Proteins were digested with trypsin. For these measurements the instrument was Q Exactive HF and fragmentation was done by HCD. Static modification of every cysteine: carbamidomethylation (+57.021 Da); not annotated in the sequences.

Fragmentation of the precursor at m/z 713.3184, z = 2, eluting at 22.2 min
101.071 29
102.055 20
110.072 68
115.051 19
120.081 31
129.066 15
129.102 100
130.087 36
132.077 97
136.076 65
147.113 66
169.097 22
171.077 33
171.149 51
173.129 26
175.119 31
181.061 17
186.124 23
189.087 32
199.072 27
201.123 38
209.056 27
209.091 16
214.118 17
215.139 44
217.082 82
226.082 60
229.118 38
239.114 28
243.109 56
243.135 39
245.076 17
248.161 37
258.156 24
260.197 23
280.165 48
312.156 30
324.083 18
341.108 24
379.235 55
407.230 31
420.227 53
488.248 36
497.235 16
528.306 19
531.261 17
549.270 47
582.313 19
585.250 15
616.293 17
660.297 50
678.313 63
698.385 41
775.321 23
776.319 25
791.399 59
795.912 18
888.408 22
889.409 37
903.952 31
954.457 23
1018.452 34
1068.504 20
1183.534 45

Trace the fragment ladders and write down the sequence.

Precursor m/z = 713.3184, charge = 2+, neutral mass = 1424.622 Da.

y ions read from the C-terminal end; the starting point is water plus a proton (19.018):
y1 147.113: +128.095 = K
y2 260.197: +113.084 = L/I
y3 420.227: +160.030 = C(+57.02)
y4 549.270: +129.043 = E
y5 678.313: +129.043 = E
y6 791.399: +113.086 = L/I
y7 954.457: +163.058 = Y
y8 1068.504: +114.047 = N
y9 1183.534: +115.030 = D
Step from the last y ion to MH+: 242.10 = a gap, perhaps N + Q

Partial sequence: [242.10 Da]DNYLEECLK. L = Leu or Ile.

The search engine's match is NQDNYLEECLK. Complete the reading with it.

- NQ: calculated 242.102, observed 242.10
Calculated mass 1424.624 Da; observed 1424.622 Da.

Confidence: 99%
Peak annotations:
  101.071 imm. Q
  102.055 imm. E
  129.102 y1-H2O
  130.087 y1-NH3
  136.076 imm. Y
  147.113 y1
  226.082 b2-NH3
  243.109 b2
  260.197 y2
  341.108 b3-NH3
  420.227 y3
  531.261 y4-H2O
  549.270 y4
  660.297 y5-H2O
  678.313 y5
  791.399 y6
  954.457 y7
  1068.504 y8
  1183.534 y9